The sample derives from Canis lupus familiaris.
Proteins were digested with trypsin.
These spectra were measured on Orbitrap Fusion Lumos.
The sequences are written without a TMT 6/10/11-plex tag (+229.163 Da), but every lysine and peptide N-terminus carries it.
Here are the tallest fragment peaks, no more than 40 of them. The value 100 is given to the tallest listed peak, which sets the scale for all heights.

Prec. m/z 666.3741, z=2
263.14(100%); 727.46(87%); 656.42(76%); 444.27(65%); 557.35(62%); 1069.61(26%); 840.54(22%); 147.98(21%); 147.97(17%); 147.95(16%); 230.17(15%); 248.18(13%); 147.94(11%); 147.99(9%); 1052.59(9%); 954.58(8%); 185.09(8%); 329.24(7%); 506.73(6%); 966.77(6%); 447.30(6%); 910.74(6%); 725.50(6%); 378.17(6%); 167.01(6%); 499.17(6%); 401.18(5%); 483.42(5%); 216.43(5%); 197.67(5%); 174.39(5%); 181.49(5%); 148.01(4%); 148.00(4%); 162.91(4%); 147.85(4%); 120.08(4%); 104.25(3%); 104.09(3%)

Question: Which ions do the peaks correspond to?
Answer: {"immonium F": 120.08, "cleaved tag": 230.17, "y2": 263.14, "b1": 329.24, "y3": 378.17, "b2": 444.27, "b3": 557.35, "b4": 656.42, "b5": 727.46, "b6": 840.54, "b7": 954.58, "b8-NH3": 1052.59, "b8": 1069.61}

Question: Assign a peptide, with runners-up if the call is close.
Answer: {"VDIVAINDPF": 0.99}

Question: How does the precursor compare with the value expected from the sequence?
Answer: +0.1 ppm, based on a calculated m/z of 666.3741.

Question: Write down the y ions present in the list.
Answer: y2 and y3.